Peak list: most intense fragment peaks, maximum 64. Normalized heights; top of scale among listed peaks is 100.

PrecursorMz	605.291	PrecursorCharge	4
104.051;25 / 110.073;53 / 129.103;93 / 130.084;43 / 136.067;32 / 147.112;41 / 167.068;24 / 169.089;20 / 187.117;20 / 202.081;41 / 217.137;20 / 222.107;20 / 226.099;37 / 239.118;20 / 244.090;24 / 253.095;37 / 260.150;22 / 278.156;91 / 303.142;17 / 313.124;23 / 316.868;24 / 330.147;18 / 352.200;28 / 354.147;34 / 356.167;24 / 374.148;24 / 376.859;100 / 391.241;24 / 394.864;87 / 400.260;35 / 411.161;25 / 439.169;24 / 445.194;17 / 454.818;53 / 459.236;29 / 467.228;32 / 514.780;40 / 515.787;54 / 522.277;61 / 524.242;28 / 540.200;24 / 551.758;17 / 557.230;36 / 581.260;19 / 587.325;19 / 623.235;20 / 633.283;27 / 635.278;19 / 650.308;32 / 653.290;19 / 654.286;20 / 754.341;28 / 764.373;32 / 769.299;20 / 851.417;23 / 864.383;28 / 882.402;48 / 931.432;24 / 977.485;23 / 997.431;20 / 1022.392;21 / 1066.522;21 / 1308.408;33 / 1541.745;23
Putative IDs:
1. LTHDGETQLKQDSNSNQMIMK - confident
Mods: none | Protein match: 2-keto-4-pentenoate hydratase/2-oxohepta-3-ene-1,7-dioic acid hydratase (Catechol pathway) (Cgl1290, Q8NQY2) | Taxon: Corynebacterium glutamicum | Neutral mass: 2417.135 Da
Ion assignments: 104.051 [immonium M], 110.073 [immonium H], 129.103 [y1-18], 130.084 [y1-17], 147.112 [y1], 278.156 [y2], 352.200 [b3], 391.241 [y3], 411.161 [internal-THDG], 467.228 [b4], 522.277 [y4], 524.242 [b5], 551.758 [y19^4], 635.278 [b6-18], 653.290 [b6], 754.341 [b7], 764.373 [y6], 851.417 [y7], 864.383 [b8-18], 882.402 [b8], 977.485 [b9-18]

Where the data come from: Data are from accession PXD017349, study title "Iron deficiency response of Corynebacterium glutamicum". The sample under study is from Corynebacterium glutamicum ATCC 13032. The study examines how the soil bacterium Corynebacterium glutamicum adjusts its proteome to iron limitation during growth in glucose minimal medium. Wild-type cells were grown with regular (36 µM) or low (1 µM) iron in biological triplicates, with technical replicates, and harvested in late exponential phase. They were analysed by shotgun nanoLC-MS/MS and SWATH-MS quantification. Recorded for this sample: strain: ATCC 13032; genotype: wild type; material: cells; medium: glucose minimal medium; time: late exponential phase; treatment: regular iron; dose: 36 µM iron. Digestion of the proteins employed trypsin. MS/MS acquired on TripleTOF 6600.